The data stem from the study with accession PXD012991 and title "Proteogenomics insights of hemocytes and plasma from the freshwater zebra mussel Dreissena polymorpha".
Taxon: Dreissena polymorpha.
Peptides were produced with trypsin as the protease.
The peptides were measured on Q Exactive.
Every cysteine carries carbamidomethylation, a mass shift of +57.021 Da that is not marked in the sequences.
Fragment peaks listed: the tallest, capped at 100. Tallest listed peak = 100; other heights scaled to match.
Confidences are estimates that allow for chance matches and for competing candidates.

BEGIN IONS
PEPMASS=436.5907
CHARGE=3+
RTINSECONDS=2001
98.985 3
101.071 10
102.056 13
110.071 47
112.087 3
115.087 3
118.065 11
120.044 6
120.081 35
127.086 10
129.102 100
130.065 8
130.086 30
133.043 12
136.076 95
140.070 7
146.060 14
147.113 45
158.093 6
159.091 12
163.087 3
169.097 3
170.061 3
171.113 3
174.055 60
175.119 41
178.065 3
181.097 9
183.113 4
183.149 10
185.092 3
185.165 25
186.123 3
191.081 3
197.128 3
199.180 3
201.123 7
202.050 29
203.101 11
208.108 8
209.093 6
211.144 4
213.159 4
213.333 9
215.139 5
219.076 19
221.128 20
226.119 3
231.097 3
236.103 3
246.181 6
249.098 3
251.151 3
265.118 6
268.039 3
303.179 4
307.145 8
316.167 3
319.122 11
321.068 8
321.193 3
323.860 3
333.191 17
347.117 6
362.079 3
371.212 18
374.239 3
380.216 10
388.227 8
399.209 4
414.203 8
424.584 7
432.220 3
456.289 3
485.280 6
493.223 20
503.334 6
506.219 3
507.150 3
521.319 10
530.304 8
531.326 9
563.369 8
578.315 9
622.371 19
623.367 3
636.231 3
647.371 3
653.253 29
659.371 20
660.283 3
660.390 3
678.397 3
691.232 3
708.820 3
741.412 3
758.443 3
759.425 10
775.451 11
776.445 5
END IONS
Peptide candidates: {"QPLPLHTAFKR": 0.99}
Modifications: none
Error: -0.5 ppm
Share of listed intensity explained: 22%
From protein: DZF domain-containing protein (DPMN_130003, A0A9D4H274)
Position in protein: 293-303
Precursor neutral mass: 1306.750 Da
Fragment matches:
101.071  a1
110.071  immonium H
112.087  immonium R-NH3
120.081  immonium F
158.093  y1-NH3
175.119  y1
208.108  b2-H2O
209.093  b2-NH3
226.119  b2
321.193  b3-H2O
323.860  y8+++
371.212  y6-H2O++
380.216  y6++
485.280  y8++
521.319  y4
531.326  b5-H2O
622.371  y5
741.412  y6-H2O
759.425  y6